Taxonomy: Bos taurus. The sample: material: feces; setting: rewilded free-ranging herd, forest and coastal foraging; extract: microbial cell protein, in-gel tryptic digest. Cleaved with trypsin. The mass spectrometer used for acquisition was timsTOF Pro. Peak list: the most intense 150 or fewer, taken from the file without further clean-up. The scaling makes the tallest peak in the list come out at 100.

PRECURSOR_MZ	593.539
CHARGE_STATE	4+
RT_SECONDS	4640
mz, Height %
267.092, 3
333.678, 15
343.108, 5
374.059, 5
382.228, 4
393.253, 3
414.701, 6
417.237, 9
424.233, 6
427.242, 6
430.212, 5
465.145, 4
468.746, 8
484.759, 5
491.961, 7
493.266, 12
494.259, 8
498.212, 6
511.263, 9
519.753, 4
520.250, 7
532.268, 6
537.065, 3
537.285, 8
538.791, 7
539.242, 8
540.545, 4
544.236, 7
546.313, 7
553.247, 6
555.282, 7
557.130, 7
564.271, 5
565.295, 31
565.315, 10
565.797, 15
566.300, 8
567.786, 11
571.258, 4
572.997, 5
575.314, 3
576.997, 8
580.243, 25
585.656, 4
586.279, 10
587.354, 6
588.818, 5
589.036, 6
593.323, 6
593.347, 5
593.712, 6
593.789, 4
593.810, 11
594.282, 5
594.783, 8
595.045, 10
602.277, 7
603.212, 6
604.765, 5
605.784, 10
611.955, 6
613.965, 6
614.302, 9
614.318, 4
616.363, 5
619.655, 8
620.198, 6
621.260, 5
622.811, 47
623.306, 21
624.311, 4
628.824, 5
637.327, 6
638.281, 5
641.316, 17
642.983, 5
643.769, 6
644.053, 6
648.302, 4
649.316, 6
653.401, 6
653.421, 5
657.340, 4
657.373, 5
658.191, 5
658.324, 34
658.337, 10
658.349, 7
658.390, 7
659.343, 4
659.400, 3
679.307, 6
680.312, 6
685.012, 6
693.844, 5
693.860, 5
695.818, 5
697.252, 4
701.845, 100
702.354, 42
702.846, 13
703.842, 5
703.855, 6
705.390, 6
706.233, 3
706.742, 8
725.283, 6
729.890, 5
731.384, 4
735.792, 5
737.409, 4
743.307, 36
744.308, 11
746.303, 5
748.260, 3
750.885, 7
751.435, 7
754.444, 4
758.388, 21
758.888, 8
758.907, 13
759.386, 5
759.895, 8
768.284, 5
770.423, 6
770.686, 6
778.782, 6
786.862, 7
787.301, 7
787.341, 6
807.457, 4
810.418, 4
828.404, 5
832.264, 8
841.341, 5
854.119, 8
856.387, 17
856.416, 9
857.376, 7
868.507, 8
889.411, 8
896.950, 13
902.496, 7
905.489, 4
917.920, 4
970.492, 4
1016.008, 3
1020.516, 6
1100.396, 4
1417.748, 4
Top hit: DGFLM[Oxidation]YLLSADGSAFDLAHRR
Confidence: probable
Also possible: -
Modifications: oxidation on M5
Chemical formula: C105H159N29O32S
Share of listed intensity explained: 32%
Cleavages seen: 8 of 20
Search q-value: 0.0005
Protein match: 1-phosphatidylinositol 4,5-bisphosphate phosphodiesterase delta-1 (PLCD1, P10895)
Residues: 273-293
Organism: Bos taurus
Fragment matches:
| m/z | ion |
|---|---|
| 493.266 | y8(2+) |
| 565.295 | y10(2+) |
| 622.811 | y11(2+) |
| 658.324 | y12(2+) |
| 701.845 | y13(2+) |
| 758.388 | y14(2+) |
| 580.243 | b5 |
| 743.307 | b6 |
| 856.387 | b7 |
| 484.759 | y8-17(2+) |
| 614.302 | y11-17(2+) |
| 649.316 | y12-18(2+) |
| 679.307 | b6-64 |
| 589.036 | precursor-18(4+) |
| 571.258 | FLM[Oxidation]Y internal |
| 565.797 | y10(2+)+i |
| 566.300 | y10(2+)+2i |
| 744.308 | b6+i |
| 758.888 | y14(2+)+i |
| 759.386 | y14(2+)+2i |